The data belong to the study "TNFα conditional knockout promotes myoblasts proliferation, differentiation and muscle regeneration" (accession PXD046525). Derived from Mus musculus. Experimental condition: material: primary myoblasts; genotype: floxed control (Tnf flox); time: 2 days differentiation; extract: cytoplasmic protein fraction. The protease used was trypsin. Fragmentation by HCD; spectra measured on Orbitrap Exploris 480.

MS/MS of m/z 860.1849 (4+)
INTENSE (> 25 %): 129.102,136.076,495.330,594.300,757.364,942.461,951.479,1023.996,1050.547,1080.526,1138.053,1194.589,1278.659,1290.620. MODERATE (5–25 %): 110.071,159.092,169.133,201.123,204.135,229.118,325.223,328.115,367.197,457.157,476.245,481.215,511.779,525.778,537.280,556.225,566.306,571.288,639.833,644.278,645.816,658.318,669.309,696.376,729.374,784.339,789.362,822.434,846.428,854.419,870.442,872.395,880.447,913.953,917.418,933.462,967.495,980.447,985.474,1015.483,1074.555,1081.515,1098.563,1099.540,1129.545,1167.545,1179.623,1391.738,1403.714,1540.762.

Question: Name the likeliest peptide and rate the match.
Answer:
1) GLKPVPDDEVIDLYGGTQHIPLYQMSGFYGK - 99%

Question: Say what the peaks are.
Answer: 204.135 [y2] | 367.197 [y3] | 571.288 [y5] | 658.318 [y6] | 789.362 [y7] | 917.418 [y8] | 1290.620 [y11] | 645.816 [y11^2] | 1403.714 [y12] | 1540.762 [y13] | 913.953 [y16^2] | 942.461 [y17^2] | 1023.996 [y18^2] | 1080.526 [y19^2] | 1138.053 [y20^2] | 1194.589 [y21^2] | 495.330 [b5] | 822.434 [b8] | 951.479 [b9] | 476.245 [b9^2] | 1050.547 [b10] | 525.778 [b10^2] | 1278.659 [b12] | 639.833 [b12^2] | 1391.738 [b13] | 696.376 [b13^2] | 1074.555 [b20^2] | 1179.623 [b22^2] | 129.102 [y1-18] | 1015.483 [y18-17^2] | 1129.545 [y20-17^2] | 933.462 [b9-18] | 201.123 [int(EV-28)] | 229.118 [int(EV)] | 325.223 [int(KPV)] | 328.115 [int(PDD)] | 457.157 [int(PDDE)] | 556.225 [int(PDDEV)] | 669.309 [int(PDDEVI)] | 110.071 [imm. H] | 136.076 [imm. Y]

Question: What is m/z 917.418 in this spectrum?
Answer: Peak m/z 917.418 -> y8: the last 8 residues (QMSGFYGK), charge 1+.

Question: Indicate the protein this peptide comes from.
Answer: 5'-nucleotidase domain containing 2 (Nt5dc2, A0A2I3BR81), residues 180 to 210.

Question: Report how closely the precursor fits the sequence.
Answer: The calculated m/z is 860.1826, so the error is +2.7 ppm.